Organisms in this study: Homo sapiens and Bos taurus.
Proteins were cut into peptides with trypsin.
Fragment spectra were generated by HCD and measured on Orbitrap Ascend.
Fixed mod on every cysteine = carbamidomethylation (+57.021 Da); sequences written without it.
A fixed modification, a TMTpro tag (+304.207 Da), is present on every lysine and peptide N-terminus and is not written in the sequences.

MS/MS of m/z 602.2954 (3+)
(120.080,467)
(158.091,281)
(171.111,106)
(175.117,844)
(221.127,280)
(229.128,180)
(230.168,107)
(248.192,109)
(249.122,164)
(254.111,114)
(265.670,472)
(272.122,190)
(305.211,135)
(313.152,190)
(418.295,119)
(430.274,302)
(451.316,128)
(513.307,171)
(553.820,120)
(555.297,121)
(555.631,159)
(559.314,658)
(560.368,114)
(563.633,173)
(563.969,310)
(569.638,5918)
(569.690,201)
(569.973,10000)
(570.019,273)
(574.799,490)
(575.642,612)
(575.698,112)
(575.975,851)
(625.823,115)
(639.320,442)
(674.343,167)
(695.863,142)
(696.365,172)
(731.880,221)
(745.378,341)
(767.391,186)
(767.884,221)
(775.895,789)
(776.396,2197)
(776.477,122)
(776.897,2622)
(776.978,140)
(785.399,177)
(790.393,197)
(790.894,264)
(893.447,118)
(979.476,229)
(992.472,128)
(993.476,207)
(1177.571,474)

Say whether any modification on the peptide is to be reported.
Yes. To be listed: phosphorylation on S1.

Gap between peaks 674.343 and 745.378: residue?
The observed gap, 71.035, agrees with the residue mass of alanine (A), 71.037.

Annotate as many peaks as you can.
175.117 y1 +R, 430.274 y4 +LAA, 559.314 y5 +E, 674.343 y6 +D, 745.378 y7 +A, 979.476 y9 +SF, 1177.571 y11 +PT, 158.091 y1-NH3, 229.128 y2-NH3, 265.670 b2-H3PO4++, 574.799 b8-H3PO4++, 639.320 b9-H3PO4++, 695.863 b10-H3PO4++, 569.638 parent-H3PO4+++, 120.080 imm(F), 305.211 cleaved tag, 569.973 parent-H3PO4+++ 13C, 696.365 b10-H3PO4++ 13C

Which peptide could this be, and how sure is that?
S[Phospho]RPTSFADELAAR
Posterior probability: 0.99
Not ruled out: n/a

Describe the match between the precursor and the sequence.
By calculation the m/z is 602.3020, which means an error of -10.9 ppm.